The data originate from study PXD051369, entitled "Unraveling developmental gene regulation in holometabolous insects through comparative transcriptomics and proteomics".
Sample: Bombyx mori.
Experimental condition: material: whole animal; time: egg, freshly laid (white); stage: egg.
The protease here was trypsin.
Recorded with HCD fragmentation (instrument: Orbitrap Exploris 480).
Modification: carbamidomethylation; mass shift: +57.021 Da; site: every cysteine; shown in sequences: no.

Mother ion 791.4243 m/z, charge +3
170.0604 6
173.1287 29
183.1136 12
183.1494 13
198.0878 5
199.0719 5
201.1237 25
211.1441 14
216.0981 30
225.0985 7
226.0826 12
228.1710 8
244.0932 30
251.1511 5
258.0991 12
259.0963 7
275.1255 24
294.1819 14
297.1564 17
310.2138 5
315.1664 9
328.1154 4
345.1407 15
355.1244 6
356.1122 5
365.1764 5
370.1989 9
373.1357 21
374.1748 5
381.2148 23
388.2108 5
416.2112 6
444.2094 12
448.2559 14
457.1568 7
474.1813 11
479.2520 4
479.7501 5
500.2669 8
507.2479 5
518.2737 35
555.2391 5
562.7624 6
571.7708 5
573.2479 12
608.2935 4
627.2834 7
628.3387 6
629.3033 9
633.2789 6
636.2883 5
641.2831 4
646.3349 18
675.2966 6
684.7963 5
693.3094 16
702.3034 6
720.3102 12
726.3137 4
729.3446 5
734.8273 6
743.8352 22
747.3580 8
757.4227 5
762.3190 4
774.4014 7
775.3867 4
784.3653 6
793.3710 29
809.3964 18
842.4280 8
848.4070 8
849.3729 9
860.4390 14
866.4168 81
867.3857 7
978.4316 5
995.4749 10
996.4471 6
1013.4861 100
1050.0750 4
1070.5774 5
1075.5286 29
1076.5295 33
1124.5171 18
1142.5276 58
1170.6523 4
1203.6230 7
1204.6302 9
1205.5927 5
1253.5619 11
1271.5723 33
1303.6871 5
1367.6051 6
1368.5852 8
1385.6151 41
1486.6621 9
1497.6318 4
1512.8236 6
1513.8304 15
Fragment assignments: 275.13 b2, 294.18 y2, 365.18 b7-H2O++, 370.20 b3-H2O, 388.21 b3, 448.26 y4, 479.25 b9++, 479.75 b9++ isotope, 608.29 y5, 720.31 y6-NH3, 729.34 b7-H2O, 747.36 b7, 842.43 b8-H2O, 860.44 b8, 1070.58 b10, 1075.53 y9, 1076.53 y9 isotope, 1203.62 y10, 1204.63 y10 isotope, 1512.82 y13
Putative peptide: HHIASNSLPIVKPLQECPGFK - 90%
Mods: only the fixed ones | Molecular formula: C107H170N30O29S